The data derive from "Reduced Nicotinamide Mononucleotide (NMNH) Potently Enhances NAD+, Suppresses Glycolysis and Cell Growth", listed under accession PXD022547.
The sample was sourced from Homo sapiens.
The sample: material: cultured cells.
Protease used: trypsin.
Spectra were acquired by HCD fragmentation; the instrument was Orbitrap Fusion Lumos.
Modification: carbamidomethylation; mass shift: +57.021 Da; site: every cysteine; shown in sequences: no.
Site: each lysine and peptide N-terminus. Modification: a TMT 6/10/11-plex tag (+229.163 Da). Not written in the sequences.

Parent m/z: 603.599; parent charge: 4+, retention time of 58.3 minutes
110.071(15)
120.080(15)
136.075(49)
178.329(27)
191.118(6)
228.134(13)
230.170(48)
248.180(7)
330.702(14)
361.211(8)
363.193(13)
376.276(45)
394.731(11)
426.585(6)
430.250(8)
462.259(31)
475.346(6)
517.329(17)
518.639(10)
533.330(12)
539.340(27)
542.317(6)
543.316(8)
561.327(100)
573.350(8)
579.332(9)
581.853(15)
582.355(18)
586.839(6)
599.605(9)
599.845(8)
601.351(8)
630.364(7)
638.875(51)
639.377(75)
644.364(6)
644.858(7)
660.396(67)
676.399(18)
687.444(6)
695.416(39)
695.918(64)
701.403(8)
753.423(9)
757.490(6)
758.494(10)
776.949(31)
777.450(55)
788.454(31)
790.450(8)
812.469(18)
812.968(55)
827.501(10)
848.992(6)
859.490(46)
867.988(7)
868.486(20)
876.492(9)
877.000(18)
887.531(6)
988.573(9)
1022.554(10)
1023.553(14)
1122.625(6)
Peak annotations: 561.327 = b3 | 639.377 = y6 2+ M+1 | 660.396 = b4 | 695.918 = y7 2+ M+1 | 777.450 = y8 2+ M+1 | 638.875 = y6 2+ | 136.075 = immonium Y | 230.170 = whole tag | 859.490 = b6 | 376.276 = y1 | 695.416 = y7 2+ | 776.949 = y8 2+ | 462.259 = b2 | 788.454 = b5 | 539.340 = y2 | 877.000 = y10 2+ M+1 | 812.469 = y9 2+ | 676.399 = y3 | 582.355 = y5 2+ M+1 | 517.329 = y4 2+ | 110.071 = immonium H | 581.853 = y5 2+ | 228.134 = internal VQ | 533.330 = a3 | 1022.554 = b7 | 876.492 = y10 2+ | 361.211 = b1 | 601.351 = internal NEK | 543.316 = b3-H2O | 867.988 = y10-NH3 2+ | 630.364 = y6-NH3 2+
Top hit: MTVVQAYINEKHYK, near certain
Share of listed intensity explained: 73%
Bonds covered: 13 of 13
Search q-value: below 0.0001
Protein: Plasma membrane calcium-transporting ATPase 1 (ATP2B1, P20020)
Protein's organism: Homo sapiens
Order not fixed by the main ion series: none